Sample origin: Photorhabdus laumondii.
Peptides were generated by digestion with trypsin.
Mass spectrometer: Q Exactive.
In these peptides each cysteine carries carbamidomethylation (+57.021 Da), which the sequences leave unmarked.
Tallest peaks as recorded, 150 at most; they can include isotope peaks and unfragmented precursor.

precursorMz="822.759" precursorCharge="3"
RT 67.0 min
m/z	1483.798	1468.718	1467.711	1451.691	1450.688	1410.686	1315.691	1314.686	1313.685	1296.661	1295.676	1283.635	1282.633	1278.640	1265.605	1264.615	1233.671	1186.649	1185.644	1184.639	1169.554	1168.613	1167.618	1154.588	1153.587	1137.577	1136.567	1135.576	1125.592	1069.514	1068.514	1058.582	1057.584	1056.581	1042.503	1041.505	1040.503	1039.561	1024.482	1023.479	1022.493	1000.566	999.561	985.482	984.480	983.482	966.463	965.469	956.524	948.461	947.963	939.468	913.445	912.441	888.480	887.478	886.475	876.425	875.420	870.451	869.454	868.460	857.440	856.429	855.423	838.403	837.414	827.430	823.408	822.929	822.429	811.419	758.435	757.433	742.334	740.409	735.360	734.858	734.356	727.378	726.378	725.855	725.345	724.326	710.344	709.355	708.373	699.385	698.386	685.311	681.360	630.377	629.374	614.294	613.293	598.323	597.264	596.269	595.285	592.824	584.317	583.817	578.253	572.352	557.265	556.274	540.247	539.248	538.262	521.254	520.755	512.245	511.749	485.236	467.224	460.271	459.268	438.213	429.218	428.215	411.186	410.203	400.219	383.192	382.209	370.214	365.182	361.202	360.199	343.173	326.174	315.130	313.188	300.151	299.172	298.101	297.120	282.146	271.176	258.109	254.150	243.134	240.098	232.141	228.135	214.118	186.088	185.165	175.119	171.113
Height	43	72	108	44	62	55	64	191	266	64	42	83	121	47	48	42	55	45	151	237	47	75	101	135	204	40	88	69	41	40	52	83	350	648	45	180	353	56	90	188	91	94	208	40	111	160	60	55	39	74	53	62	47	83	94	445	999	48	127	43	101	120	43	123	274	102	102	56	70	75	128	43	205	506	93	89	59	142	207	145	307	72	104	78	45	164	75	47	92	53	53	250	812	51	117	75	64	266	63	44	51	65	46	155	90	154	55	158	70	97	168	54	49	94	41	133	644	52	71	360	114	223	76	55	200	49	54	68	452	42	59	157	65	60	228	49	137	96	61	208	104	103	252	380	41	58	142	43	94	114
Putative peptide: QGIEQGIEQGIEQGIEQGIVQGR
P(correct): 99%
Not ruled out: n/a
Modified residues: none; Chemical formula: C103H172N32O38; Share of listed intensity explained: 82%; Cleavages seen: 21 of 22; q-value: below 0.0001; Measured neutral mass: 2465.255 Da
Labelled peaks: 171.113 internal-GI | 175.119 y1 | 186.088 b2 | 228.135 internal-VQ | 232.141 y2 | 240.098 internal-EQ-H2O | 243.134 internal-IE | 258.109 internal-EQ | 271.176 a3 | 282.146 b3-NH3 | 297.120 internal-EQG-H2O | 299.172 b3 | 300.151 internal-GIE | 315.130 internal-EQG | 343.173 y3-NH3 | 360.199 y3 | 361.202 y3 isotope | 400.219 a4 | 410.203 b4-H2O | 411.186 b4-NH3 | 428.215 b4 | 429.218 b4 isotope | 459.268 y4 | 460.271 y4 isotope | 538.262 b5-H2O | 539.248 b5-NH3 | 540.247 b5-NH3 isotope | 556.274 b5 | 572.352 y5 | 583.817 y11-H2O^2+ | 584.317 y11-H2O^2+ isotope | 592.824 y11^2+ | 595.285 b6-H2O | 596.269 b6-NH3 | 597.264 b6-NH3 isotope | 613.293 b6 | 614.294 b6 isotope | 629.374 y6 | 630.377 y6 isotope | 698.386 a7 | 699.385 a7 isotope | 708.373 b7-H2O | 709.355 b7-NH3 | 726.378 b7 | 727.378 b7 isotope | 740.409 y7-NH3 | 757.433 y7 | 758.435 y7 isotope | 827.430 a8 | 837.414 b8-H2O | 838.403 b8-NH3 | 855.423 b8 | 856.429 b8 isotope | 857.440 b8 2nd isotope | 868.460 y8-H2O | 869.454 y8-H2O isotope | 870.451 y8-H2O 2nd isotope | 886.475 y8 | 887.478 y8 isotope | 888.480 y8 2nd isotope | 965.469 b9-H2O | 966.463 b9-NH3 | 983.482 b9 | 984.480 b9 isotope | 985.482 b9 2nd isotope | 999.561 y9 | 1000.566 y9 isotope | 1022.493 b10-H2O | 1023.479 b10-NH3 | 1024.482 b10-NH3 isotope | 1039.561 y10-NH3 | 1040.503 b10 | 1041.505 b10 isotope | 1042.503 b10 2nd isotope | 1056.581 y10 | 1057.584 y10 isotope | 1058.582 y10 2nd isotope | 1125.592 a11 | 1135.576 b11-H2O | 1136.567 b11-NH3 | 1137.577 b11-NH3 isotope | 1153.587 b11 | 1154.588 b11 isotope | 1167.618 y11-NH3 | 1168.613 y11-NH3 isotope | 1184.639 y11 | 1185.644 y11 isotope | 1186.649 y11 2nd isotope | 1264.615 b12-H2O | 1265.605 b12-NH3 | 1282.633 b12 | 1283.635 b12 isotope | 1295.676 y12-H2O | 1296.661 y12-NH3 | 1313.685 y12 | 1314.686 y12 isotope | 1315.691 y12 2nd isotope | 1410.686 b13 | 1450.688 b14-NH3 | 1451.691 b14-NH3 isotope | 1467.711 b14 | 1468.718 b14 isotope | 1483.798 y14